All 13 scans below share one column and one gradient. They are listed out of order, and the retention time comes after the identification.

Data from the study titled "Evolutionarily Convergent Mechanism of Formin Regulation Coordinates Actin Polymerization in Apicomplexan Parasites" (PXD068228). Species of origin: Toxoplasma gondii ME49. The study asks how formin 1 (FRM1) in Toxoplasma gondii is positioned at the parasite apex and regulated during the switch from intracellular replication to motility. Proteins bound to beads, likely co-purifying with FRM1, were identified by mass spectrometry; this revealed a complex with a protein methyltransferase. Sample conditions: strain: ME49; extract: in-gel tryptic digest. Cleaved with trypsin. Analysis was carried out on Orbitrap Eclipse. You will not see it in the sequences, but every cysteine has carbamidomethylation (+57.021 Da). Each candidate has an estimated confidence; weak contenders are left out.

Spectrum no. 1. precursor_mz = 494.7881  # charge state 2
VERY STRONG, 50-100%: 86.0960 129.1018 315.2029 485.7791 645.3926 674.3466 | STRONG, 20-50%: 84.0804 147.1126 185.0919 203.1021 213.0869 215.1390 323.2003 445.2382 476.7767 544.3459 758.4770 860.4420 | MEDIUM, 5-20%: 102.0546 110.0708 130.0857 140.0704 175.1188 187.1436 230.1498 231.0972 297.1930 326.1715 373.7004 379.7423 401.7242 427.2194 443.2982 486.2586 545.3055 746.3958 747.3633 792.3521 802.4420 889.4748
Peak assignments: 147.1126 is y1+ | 315.2029 is y3+ | 443.2982 is y4+ | 544.3459 is y5+ | 645.3926 is y6+ | 323.2003 is y6++ | 758.4770 is y7+ | 379.7423 is y7++ | 231.0972 is b2+ | 129.1018 is y1-H2O+ | 130.0857 is y1-NH3+ | 297.1930 is y3-H2O+ | 213.0869 is b2-H2O+ | 326.1715 is b3-H2O+ | 427.2194 is b4-H2O+ | 102.0546 is a1+ | 203.1021 is a2+ | 485.7791 is precursor-H2O++ | 187.1436 is int TL-CO | 215.1390 is int TL | 230.1498 is int TK | 84.0804 is imm(K-NH3) | 86.0960 is imm(L/I)
Best match: ETLTTKPAK
Conf.: 99%
RT: 12.1 min

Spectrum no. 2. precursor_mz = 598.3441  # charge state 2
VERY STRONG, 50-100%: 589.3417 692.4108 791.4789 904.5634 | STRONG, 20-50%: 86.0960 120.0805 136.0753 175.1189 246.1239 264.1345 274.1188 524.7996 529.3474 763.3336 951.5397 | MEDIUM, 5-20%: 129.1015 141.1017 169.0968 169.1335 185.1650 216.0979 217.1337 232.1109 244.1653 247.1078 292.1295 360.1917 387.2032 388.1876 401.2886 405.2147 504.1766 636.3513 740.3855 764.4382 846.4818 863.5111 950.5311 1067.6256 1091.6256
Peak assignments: 175.1189 is y1+ | 401.2886 is y3+ | 529.3474 is y4+ | 692.4108 is y5+ | 791.4789 is y6+ | 904.5634 is y7+ | 1067.6256 is y8+ | 292.1295 is b2+ | 405.2147 is b3+ | 274.1188 is b2-H2O+ | 387.2032 is b3-H2O+ | 388.1876 is b3-NH3+ | 264.1345 is a2+ | 589.3417 is precursor-H2O++ | 86.0960 is imm(L/I) | 136.0753 is imm(Y)
Best match: QYIVYQLLR
Conf.: 99%
Probable second peptide in the scan: SGAVCVEDIVTFVNKR (3+), giving 216.0979 is b3+ | 764.4382 is y6+ | 863.5111 is y7+ | 1091.6256 is y9+
RT: 81.3 min

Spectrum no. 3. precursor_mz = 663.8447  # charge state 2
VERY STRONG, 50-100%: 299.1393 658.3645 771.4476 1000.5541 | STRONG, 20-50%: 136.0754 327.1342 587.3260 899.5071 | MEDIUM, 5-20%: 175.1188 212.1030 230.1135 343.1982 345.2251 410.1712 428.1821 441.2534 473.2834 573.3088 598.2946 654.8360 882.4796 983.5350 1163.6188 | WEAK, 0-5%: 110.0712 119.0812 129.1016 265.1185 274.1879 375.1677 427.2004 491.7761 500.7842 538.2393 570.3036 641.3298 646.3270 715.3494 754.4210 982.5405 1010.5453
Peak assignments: 175.1188 is y1+ | 274.1879 is y2+ | 345.2251 is y3+ | 473.2834 is y4+ | 587.3260 is y5+ | 658.3645 is y6+ | 771.4476 is y7+ | 899.5071 is y8+ | 1000.5541 is y9+ | 500.7842 is y9++ | 1163.6188 is y10+ | 327.1342 is b2+ | 428.1821 is b3+ | 570.3036 is y5-NH3+ | 754.4210 is y7-NH3+ | 882.4796 is y8-NH3+ | 982.5405 is y9-H2O+ | 983.5350 is y9-NH3+ | 491.7761 is y9-H2O++ | 573.3088 is y10-H2O++ | 410.1712 is b3-H2O+ | 299.1393 is a2+ | 654.8360 is precursor-H2O++ | 212.1030 is int TQ-H2O | 230.1135 is int TQ | 265.1185 is int YT | 343.1982 is int TQL | 136.0754 is imm(Y)
Best match: YYTQLANQAVR
Conf.: 99%
RT: 41.2 min

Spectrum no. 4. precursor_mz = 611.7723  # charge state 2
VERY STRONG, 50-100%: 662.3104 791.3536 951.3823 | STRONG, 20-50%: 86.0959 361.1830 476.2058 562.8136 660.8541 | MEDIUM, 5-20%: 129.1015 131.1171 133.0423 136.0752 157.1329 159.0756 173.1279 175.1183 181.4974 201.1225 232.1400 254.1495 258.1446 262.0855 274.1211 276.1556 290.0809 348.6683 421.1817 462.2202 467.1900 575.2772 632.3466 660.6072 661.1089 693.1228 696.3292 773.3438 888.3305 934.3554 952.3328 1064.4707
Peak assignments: 175.1183 is y1+ | 232.1400 is y2+ | 361.1830 is y3+ | 476.2058 is y4+ | 575.2772 is y5+ | 662.3104 is y6+ | 791.3536 is y7+ | 951.3823 is y8+ | 1064.4707 is y9+ | 159.0756 is b2+ | 773.3438 is y7-H2O+ | 934.3554 is y8-NH3+ | 467.1900 is y8-H2O++ | 254.1495 is b3-H2O+ | 173.1279 is int SL-CO | 201.1225 is int SL | 262.0855 is int CE-CO | 274.1211 is int LC | 290.0809 is int CE | 86.0959 is imm(L/I) | 133.0423 is imm(C(cam))
Best match: ASLCESVDEGR
Conf.: 99%
RT: 25.4 min

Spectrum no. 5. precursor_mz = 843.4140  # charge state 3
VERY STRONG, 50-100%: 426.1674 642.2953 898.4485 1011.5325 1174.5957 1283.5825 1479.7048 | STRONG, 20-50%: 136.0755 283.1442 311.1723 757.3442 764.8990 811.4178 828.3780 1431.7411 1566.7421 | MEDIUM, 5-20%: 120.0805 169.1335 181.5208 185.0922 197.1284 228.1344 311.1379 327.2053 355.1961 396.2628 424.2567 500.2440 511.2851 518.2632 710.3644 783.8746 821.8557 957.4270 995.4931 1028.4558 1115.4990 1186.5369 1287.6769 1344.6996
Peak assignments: 500.2440 is y4+ | 757.3442 is y7+ | 828.3780 is y8+ | 957.4270 is y9+ | 1028.4558 is y10+ | 1115.4990 is y11+ | 1186.5369 is y12+ | 1283.5825 is y13+ | 642.2953 is y13++ | 1479.7048 is y15+ | 1566.7421 is y16+ | 783.8746 is y16++ | 995.4931 is y20++ | 311.1379 is b2+ | 426.1674 is b3+ | 283.1442 is a2+ | 169.1335 is int PV-CO | 185.0922 is int SP | 197.1284 is int PV | 228.1344 is int NI | 311.1723 is int PVN | 327.2053 is int VNI | 355.1961 is int VPAS | 424.2567 is int LPVN | 120.0805 is imm(F) | 136.0755 is imm(Y)
Best match: YFDLPVNISPVPASAEAGAEHGMR
Conf.: 99%
RT: 87.5 min

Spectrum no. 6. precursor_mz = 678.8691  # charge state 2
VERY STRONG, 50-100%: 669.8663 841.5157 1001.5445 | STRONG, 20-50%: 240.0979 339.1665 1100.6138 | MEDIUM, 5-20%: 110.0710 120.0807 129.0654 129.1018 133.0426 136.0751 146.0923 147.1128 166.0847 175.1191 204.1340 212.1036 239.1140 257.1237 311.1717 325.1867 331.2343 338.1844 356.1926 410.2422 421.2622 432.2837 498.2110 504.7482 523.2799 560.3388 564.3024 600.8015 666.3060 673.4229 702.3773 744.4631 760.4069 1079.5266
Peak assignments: 147.1128 is y1+ | 331.2343 is y3+ | 432.2837 is y4+ | 560.3388 is y5+ | 673.4229 is y6+ | 744.4631 is y7+ | 841.5157 is y8+ | 421.2622 is y8++ | 1001.5445 is y9+ | 1100.6138 is y10+ | 257.1237 is b2+ | 356.1926 is b3+ | 129.1018 is y1-H2O+ | 239.1140 is b2-H2O+ | 240.0979 is b2-NH3+ | 338.1844 is b3-H2O+ | 339.1665 is b3-NH3+ | 498.2110 is b4-H2O+ | 666.3060 is b6-H2O+ | 1079.5266 is b10-H2O+ | 669.8663 is precursor-H2O++ | 410.2422 is int PALQ | 133.0426 is imm(C(cam))
Best match: QQVCPALQTALK
Conf.: 99%
RT: 51.8 min

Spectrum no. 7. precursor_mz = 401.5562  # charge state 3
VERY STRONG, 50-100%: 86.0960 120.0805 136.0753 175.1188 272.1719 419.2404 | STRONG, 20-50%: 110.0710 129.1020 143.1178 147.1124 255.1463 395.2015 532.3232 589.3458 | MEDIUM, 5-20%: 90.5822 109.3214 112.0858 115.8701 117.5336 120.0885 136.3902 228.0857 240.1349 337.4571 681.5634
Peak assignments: 175.1188 is y1+ | 272.1719 is y2+ | 419.2404 is y3+ | 532.3232 is y4+ | 589.3458 is y5+ | 255.1463 is y2-NH3+ | 240.1349 is b2-H2O+ | 86.0960 is imm(L/I) | 112.0858 is imm(R-NH3) | 120.0805 is imm(F)
Best match: EKVADAGLFPR
Conf.: 99%
RT: 40.2 min

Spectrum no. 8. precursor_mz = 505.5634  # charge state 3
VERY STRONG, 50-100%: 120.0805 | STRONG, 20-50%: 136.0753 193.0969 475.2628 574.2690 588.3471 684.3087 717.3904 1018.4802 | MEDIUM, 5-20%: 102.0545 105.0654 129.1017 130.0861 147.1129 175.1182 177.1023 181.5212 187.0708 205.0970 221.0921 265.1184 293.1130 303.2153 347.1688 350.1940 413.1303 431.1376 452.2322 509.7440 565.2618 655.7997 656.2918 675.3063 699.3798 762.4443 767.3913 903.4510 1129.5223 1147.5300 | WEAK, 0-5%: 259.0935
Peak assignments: 147.1129 is y1+ | 303.2153 is y2+ | 475.2628 is y4+ | 588.3471 is y5+ | 717.3904 is y6+ | 903.4510 is y8+ | 452.2322 is y8++ | 1018.4802 is y9+ | 509.7440 is y9++ | 1147.5300 is y10+ | 574.2690 is y10++ | 655.7997 is y11++ | 684.3087 is y12++ | 205.0970 is b2+ | 129.1017 is y1-H2O+ | 130.0861 is y1-NH3+ | 699.3798 is y6-H2O+ | 350.1940 is y6-H2O++ | 1129.5223 is y10-H2O+ | 565.2618 is y10-H2O++ | 675.3063 is y12-H2O++ | 177.1023 is a2+ | 187.0708 is int GE | 193.0969 is int GY-CO | 221.0921 is int GY | 259.0935 is int EE | 265.1184 is int YE-CO | 293.1130 is int YE | 102.0545 is imm(E) | 120.0805 is imm(F) | 136.0753 is imm(Y)
Best match: FGYEDGEEIGDRK
Conf.: 99%
RT: 35.4 min

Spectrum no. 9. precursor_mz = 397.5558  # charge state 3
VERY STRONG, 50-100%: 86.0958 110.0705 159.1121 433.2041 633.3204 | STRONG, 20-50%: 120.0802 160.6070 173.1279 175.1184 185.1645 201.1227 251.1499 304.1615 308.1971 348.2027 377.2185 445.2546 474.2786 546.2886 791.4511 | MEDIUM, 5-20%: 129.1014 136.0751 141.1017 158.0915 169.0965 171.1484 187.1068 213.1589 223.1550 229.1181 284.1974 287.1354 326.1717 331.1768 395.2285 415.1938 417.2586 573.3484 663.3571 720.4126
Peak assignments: 175.1184 is y1+ | 304.1615 is y2+ | 433.2041 is y3+ | 546.2886 is y4+ | 633.3204 is y5+ | 251.1499 is b2+ | 348.2027 is b3+ | 445.2546 is b4+ | 158.0915 is y1-NH3+ | 287.1354 is y2-NH3+ | 415.1938 is y3-H2O+ | 223.1550 is a2+ | 417.2586 is a4+ | 173.1279 is int LS-CO | 201.1227 is int LS | 308.1971 is int LPP | 395.2285 is int PPLS | 86.0958 is imm(L/I) | 110.0705 is imm(H)
Best match: HLPPLSIEER
Conf.: 99%
RT: 43.6 min

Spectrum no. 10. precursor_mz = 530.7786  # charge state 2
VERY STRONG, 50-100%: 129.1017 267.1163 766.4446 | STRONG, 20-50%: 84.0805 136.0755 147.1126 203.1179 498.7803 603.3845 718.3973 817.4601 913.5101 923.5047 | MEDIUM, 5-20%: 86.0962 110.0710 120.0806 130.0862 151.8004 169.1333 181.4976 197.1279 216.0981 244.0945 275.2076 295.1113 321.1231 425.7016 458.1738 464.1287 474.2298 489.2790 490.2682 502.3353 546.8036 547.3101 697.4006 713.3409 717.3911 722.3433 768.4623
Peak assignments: 147.1126 is y1+ | 275.2076 is y2+ | 502.3353 is y4+ | 603.3845 is y5+ | 766.4446 is y6+ | 913.5101 is y7+ | 295.1113 is b2+ | 458.1738 is b3+ | 129.1017 is y1-H2O+ | 130.0862 is y1-NH3+ | 267.1163 is a2+ | 498.7803 is precursor-CH4SO++ | 84.0805 is imm(K-NH3) | 86.0962 is imm(L/I) | 120.0806 is imm(F) | 136.0755 is imm(Y)
Best match: M[Oxidation]FYTNLKK
Conf.: 99%
RT: 19.1 min

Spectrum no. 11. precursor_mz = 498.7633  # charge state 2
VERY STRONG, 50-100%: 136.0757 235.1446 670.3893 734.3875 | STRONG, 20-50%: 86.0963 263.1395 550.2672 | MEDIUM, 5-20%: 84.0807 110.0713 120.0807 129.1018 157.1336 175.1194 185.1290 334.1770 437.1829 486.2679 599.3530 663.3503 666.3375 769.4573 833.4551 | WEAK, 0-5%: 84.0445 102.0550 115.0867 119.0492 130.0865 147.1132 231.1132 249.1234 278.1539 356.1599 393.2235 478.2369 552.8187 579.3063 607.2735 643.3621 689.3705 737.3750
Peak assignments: 175.1194 is y1+ | 437.1829 is y3+ | 550.2672 is y4+ | 663.3503 is y5+ | 734.3875 is y6+ | 833.4551 is y7+ | 263.1395 is b2+ | 334.1770 is b3+ | 486.2679 is y4-CH4SO+ | 599.3530 is y5-CH4SO+ | 670.3893 is y6-CH4SO+ | 769.4573 is y7-CH4SO+ | 689.3705 is b6-H2O+ | 235.1446 is a2+ | 157.1336 is int AI-CO | 185.1290 is int AI | 86.0963 is imm(L/I) | 136.0757 is imm(Y)
Best match: YVAILM[Oxidation]DR
Conf.: 99%
Probable second peptide in the scan: GDSASWAFR (2+), giving 393.2235 is y3+ | 579.3063 is y4+ | 666.3375 is y5+ | 737.3750 is y6+
RT: 44.6 min

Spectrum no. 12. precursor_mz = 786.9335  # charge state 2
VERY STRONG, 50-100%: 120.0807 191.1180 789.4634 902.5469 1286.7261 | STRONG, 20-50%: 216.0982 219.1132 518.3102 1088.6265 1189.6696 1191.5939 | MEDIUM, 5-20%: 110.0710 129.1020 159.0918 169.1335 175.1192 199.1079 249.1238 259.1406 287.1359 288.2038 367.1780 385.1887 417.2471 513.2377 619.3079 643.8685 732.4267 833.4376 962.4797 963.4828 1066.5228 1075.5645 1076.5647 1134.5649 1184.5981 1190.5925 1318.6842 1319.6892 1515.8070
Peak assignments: 175.1192 is y1+ | 518.3102 is y4+ | 789.4634 is y7+ | 902.5469 is y8+ | 1088.6265 is y9+ | 1189.6696 is y10+ | 1286.7261 is y11+ | 643.8685 is y11++ | 216.0982 is b3+ | 287.1359 is b4+ | 259.1406 is a4+ | 199.1079 is int PT | 367.1780 is int PTW-H2O | 385.1887 is int PTW | 120.0807 is imm(F) | 159.0918 is imm(W)
Best match: TGGAPTWLGTLPFVR
Conf.: 99%
Probable second peptide in the scan: AFEEADIVHSEGEVNPVKDLETISDELR (4+), giving 219.1132 is b2+ | 288.2038 is y2+ | 417.2471 is y3+ | 619.3079 is y5+ | 833.4376 is y7+ | 962.4797 is y8+ | 1075.5645 is y9+ | 1190.5925 is y10+ | 1318.6842 is y11+
RT: 101.4 min

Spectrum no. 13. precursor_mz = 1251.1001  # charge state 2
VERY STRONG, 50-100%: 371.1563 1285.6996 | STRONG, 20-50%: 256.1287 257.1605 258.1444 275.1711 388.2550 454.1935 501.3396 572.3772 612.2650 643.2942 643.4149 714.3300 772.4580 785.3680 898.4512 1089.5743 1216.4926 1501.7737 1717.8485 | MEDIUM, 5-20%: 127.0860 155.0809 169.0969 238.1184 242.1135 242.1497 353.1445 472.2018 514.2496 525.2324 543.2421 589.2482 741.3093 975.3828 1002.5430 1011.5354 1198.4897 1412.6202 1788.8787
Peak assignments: 275.1711 is y2+ | 388.2550 is y3+ | 501.3396 is y4+ | 572.3772 is y5+ | 643.4149 is y6+ | 772.4580 is y7+ | 1002.5430 is y9+ | 1089.5743 is y10+ | 1285.6996 is y12+ | 1501.7737 is y14+ | 1717.8485 is y16+ | 1788.8787 is y17+ | 155.0809 is b2+ | 242.1135 is b3+ | 612.2650 is b7+ | 1216.4926 is b13+ | 1412.6202 is b15+ | 257.1605 is y2-H2O+ | 258.1444 is y2-NH3+ | 1198.4897 is b13-H2O+ | 127.0860 is a2+ | 169.0969 is int PA | 238.1184 is int SPA-H2O | 242.1497 is int LQ | 256.1287 is int SPA | 371.1563 is int PASD | 472.2018 is int PASDT | 514.2496 is int PVSTE | 543.2421 is int PASDTA | 643.2942 is int PVSTEE
Best match: GPSPASDTASESEPVSTEEAALLQK
Conf.: 99%
RT: 69.8 min